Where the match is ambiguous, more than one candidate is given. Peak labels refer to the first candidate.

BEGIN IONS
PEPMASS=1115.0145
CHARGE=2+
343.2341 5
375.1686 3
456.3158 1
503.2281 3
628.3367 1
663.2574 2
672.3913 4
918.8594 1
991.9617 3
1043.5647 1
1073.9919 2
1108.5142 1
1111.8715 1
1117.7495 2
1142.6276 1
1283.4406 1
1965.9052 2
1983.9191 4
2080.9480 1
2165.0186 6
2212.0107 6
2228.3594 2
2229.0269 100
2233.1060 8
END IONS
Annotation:
343.23  y3+ +PVK
456.32  y4+ +L
672.39  y6+ +TD
1043.56  y9+ +EEI
1142.63  y10+ +V
991.96  y16++
375.17  b3+ +M[Oxidation]VQ
503.23  b4+ +Q
663.26  b5+ +C[Carbamidomethyl]
1965.91  y16-NH3+
2229.03  parent+
Sequences that fit:
1. M[Oxidation]VQQC[Carbamidomethyl]C[Carbamidomethyl]TYVEEITDLPVK | 99%
Molecular formula: C94H153N23O33S3; Error: -0.8 ppm; Share of listed intensity explained: 77%; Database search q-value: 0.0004; Taxon: Mus musculus; Measured neutral mass: 2228.014 Da; Order not fixed by the main ion series: M1-V2, C6-Y8, E10-I12, T13-D14, P16-K18

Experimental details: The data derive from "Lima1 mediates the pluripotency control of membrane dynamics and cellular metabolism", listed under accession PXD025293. Sample species: Mus musculus. The sample: treatment: proximity-dependent biotinylation of Lima1 interactors; extract: anti-biotin antibody enrichment of biotinylated peptides. Cleavage enzyme: trypsin. Data were collected on timsTOF Pro. The peak lists were processed by MaxQuant, which moves fragments of known charge to their 1+ m/z.